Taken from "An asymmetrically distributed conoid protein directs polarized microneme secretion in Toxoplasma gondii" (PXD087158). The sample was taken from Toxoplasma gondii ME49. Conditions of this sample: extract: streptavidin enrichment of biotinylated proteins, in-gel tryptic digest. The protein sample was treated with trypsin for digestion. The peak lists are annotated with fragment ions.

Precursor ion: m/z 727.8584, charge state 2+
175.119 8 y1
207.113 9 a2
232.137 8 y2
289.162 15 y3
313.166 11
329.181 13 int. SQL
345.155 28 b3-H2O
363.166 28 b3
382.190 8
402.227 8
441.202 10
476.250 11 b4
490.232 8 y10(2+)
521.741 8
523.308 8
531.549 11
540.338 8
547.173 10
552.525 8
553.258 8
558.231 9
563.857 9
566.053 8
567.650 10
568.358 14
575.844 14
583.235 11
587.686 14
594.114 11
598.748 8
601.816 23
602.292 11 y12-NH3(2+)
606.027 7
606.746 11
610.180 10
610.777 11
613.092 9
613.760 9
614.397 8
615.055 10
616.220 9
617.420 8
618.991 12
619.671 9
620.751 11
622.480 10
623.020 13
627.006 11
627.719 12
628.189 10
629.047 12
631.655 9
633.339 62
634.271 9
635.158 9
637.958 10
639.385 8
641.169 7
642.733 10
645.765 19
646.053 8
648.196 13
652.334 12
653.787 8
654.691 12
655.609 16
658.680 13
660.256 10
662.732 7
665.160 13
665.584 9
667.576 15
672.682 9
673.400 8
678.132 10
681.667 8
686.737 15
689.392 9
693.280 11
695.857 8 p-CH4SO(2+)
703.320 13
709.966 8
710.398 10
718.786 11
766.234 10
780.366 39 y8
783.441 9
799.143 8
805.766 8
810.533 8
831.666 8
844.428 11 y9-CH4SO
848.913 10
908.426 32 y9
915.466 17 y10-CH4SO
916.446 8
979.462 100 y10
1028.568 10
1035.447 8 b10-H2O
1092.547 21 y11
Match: FSQLAQM(+15.99)SGSLGGR
Posterior probability: 99%
Theoretical neutral mass: 1453.6984 Da
Bond coverage: 7 of 13
Protein: Uncharacterized protein (TGME49_220520, S8F5N7)
Position in protein: 1527-1540
Taxon: Toxoplasma gondii
Measured neutral mass: 1453.702 Da